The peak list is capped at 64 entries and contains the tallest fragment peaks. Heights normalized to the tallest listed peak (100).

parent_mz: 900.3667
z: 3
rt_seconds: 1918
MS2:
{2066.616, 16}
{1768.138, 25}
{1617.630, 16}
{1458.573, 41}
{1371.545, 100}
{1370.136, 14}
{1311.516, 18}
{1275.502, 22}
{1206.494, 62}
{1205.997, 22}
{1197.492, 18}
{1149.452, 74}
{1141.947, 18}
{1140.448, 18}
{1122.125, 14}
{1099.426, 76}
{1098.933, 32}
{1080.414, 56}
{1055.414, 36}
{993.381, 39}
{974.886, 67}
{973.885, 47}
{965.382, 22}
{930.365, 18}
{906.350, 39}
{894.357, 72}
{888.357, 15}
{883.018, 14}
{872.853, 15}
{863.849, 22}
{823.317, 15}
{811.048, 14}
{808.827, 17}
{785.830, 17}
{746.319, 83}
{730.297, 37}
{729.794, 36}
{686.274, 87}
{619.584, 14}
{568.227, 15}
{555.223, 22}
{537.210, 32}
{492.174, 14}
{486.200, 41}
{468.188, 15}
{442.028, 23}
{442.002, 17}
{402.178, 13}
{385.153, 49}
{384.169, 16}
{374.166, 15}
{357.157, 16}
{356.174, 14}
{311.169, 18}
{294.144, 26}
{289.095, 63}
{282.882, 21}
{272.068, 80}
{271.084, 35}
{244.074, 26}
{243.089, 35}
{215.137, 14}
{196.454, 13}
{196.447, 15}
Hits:
* QC(cam)ITSYSDQSASPGHSSC(cam)PQC(cam)GER [99%]
Modifications: carbamidomethylation on C2, carbamidomethylation on C18 and carbamidomethylation on C21
Formula: C105H163N35O43S3
Calculated mass: 2698.0806 Da
Error: -0.9 ppm
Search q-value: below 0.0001
Protein match: NACHT domain-containing protein (LOC115573887, A0A671TUL8)
Location: 82-105
Measured neutral mass: 2698.078 Da
Annotated peaks: y12 (1371.545) | y12++ (686.274) | y6 (746.319) | b2-NH3 (272.068) | y20++ iso1 (1099.426) | y21++ (1149.452) | precursor-H2O+++ (894.357) | b2 (289.095) | y9 (1080.414) | b3-NH3 (385.153) | y18++ (973.885) | b4-NH3 (486.200) | y13 (1458.573) | y7 (906.350) | y8 (993.381) | y13++ iso1 (730.297) | y19++ (1055.414) | y13++ (729.794) | b2-H2O (271.084) | y20++ (1098.933) | y16-H2O++ (863.849) | y22++ (1205.997) | y17++ (930.365) | b12-NH3 (1311.516) | y21-H2O++ (1140.448) | y22-NH3++ (1197.492) | y15++ (808.827) | b3-H2O (384.169) | y16++ (872.853) | b7-NH3 (823.317) | internal QSAS (374.166) | internal IT (215.137) | b3 (402.178)

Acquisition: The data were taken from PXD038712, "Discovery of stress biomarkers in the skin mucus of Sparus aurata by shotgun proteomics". organism=Sparus aurata. Protein cleavage by trypsin. Spectrometer: Q Exactive.